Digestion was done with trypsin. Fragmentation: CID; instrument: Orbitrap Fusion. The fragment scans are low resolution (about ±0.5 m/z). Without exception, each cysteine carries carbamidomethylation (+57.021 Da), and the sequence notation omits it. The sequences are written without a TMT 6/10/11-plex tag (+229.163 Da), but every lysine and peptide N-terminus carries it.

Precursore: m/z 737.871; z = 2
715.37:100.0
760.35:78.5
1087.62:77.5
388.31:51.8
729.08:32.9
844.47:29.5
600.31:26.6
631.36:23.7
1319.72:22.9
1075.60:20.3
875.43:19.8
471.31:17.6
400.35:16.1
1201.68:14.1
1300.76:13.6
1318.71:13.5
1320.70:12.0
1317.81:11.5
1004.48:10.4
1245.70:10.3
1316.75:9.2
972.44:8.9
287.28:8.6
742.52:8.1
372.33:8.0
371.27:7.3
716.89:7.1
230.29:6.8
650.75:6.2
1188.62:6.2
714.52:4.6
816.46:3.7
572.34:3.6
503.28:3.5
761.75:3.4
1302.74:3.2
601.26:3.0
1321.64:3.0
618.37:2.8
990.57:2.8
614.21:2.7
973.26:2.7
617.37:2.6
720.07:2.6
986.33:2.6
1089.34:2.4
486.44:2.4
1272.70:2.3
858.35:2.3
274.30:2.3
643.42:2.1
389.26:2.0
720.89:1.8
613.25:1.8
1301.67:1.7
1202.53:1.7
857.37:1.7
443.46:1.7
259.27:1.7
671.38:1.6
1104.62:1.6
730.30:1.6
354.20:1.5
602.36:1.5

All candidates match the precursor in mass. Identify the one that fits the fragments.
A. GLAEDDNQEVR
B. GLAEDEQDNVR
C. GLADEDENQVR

The answer is B. In terms of matched b and y ions, the counts are 13 for A, 19 for B and 11 for C.

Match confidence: 99%
What each peak is: 715.37 b5 | 760.35 y6 | 1087.62 b8 | 388.31 y3 | 729.08 precursor-18^2 | 844.47 b6 | 600.31 b4 | 631.36 y5 | 1075.60 y9 | 875.43 y7 | 471.31 b3 | 400.35 b2 | 1201.68 b9 | 1300.76 b10 | 1004.48 y8 | 972.44 b7 | 287.28 b1 | 372.33 a2 | 371.27 y3-17 | 1188.62 y10 | 816.46 a6 | 572.34 a4 | 503.28 y4 | 601.26 b4 isotope | 973.26 b7 isotope | 1272.70 a10 | 858.35 y7-17 | 274.30 y2 | 389.26 y3 isotope | 1301.67 b10 isotope | 1202.53 b9 isotope | 443.46 a3 | 259.27 a1